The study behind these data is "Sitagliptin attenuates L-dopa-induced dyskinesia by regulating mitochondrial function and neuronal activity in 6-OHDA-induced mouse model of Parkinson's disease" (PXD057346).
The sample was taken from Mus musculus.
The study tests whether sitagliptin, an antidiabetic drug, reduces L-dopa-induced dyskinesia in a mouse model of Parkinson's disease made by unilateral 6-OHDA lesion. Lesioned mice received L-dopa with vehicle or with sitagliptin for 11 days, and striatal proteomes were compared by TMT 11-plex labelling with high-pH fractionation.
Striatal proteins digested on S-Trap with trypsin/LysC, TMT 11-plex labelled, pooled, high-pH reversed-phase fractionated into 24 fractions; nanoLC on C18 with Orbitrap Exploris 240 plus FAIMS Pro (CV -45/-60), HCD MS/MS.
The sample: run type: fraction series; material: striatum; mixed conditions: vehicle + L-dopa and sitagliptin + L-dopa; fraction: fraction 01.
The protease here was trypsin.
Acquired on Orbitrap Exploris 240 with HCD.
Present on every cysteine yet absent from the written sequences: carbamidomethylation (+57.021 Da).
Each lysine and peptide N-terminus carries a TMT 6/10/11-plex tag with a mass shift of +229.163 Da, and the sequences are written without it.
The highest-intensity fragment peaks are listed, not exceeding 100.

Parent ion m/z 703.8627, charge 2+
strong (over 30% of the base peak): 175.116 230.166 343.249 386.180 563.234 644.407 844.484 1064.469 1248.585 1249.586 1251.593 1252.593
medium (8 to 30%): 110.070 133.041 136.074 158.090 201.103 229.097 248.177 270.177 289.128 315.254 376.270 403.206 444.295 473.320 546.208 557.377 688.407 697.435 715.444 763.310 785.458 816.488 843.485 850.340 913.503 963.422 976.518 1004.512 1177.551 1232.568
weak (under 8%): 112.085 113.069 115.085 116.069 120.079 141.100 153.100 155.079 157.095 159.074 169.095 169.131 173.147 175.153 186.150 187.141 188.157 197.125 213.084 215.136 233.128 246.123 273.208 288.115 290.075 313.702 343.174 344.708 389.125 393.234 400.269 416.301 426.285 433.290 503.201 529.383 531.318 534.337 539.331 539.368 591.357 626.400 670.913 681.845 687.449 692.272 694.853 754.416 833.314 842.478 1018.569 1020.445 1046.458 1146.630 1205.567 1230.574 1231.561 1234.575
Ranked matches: {"LTISAECPMR": "99%"}
Chemical formula: C56[13C]4H104N15[15N]O18S2; Precursor error: -10.8 ppm; Share of listed intensity explained: 60%; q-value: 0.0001; Residues whose order the peaks leave open: P8-M9
Peak annotations:
  230.166 tag ion
  1064.469 y9
  844.484 b6
  175.116 y1
  563.234 y4
  386.180 y3-NH3
  343.249 b1
  644.407 b4
  715.444 b5
  850.340 y7
  444.295 b2
  1004.512 b7
  963.422 y8
  315.254 a1
  133.041 Imm-C(cam)
  546.208 y4-NH3
  557.377 b3
  403.206 y3
  976.518 a7
  816.488 a6
  201.103 int(PM-CO)
  289.128 y2-NH3
  763.310 y6
  229.097 int(PM)
  158.090 y1-NH3
  697.435 b5-H2O
  694.853 precursor-H2O^2
  529.383 a3
  112.085 Imm-R-NH3
  626.400 b4-H2O
  692.272 y5
  1046.458 y9-H2O
  687.449 a5
  187.141 int(TI-CO)
  426.285 b2-H2O
  416.301 a2
  833.314 y7-NH3
  539.368 b3-H2O
  389.125 int(CPM)
  159.074 int(SA)
  288.115 int(SAE)
  290.075 int(EC)
  197.125 int(TI-H2O)
  215.136 int(TI)